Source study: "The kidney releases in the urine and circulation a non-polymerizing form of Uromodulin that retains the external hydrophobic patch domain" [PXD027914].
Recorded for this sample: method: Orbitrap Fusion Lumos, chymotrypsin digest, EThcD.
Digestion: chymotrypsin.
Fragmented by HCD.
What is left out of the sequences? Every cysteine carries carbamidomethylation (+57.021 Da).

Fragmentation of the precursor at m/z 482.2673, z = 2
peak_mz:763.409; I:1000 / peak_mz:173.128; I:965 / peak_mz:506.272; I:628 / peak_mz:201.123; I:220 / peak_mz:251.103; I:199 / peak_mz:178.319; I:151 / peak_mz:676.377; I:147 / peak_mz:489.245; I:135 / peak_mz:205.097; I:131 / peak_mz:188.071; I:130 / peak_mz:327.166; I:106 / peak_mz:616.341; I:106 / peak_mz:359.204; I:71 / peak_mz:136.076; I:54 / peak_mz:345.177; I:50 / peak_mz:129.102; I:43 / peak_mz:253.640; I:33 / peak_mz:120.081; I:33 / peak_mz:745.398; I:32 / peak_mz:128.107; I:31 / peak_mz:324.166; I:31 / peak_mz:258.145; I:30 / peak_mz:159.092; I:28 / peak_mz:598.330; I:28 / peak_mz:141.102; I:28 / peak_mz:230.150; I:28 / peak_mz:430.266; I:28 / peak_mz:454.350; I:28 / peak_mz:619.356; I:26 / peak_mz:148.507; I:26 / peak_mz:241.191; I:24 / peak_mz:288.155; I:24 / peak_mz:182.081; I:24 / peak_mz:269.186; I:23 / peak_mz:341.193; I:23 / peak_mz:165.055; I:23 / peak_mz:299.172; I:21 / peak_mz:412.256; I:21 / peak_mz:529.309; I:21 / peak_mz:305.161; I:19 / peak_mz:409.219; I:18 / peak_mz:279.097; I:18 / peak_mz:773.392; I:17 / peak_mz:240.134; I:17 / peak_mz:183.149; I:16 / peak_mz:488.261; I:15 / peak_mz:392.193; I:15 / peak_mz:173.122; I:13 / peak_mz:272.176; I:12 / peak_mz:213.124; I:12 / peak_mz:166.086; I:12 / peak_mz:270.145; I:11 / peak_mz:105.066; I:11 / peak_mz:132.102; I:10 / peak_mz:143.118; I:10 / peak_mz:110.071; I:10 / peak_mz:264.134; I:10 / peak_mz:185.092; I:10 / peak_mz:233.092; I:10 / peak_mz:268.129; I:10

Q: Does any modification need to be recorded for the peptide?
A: No, nothing to report.

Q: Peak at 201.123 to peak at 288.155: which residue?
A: Spacing 87.032 -> serine (S), residue mass 87.032.

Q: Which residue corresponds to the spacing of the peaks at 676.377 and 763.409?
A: The residue mass of serine (S) is 87.032, which matches the gap of 87.032.

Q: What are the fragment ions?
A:
- F immonium, 120.08
- y1, 166.09
- a2, 173.13
- internal-PS, 185.09
- b2, 201.12
- internal-ISG-H2O, 240.13
- y4 2+, 253.64
- internal-ISG, 258.15
- b3-H2O, 270.15
- b3, 288.16
- y2-NH3, 305.16
- b4-H2O, 327.17
- internal-PSR, 341.19
- b4, 345.18
- y3-NH3, 392.19
- y3, 409.22
- y4-H2O, 488.26
- y4-NH3, 489.25
- y4, 506.27
- y5, 619.36
- y6, 676.38
- y7-H2O, 745.40
- y7, 763.41

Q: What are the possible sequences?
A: SISGIPSRF
Assignment confidence: 0.99

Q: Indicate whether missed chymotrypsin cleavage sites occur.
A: Missed cleavages: none.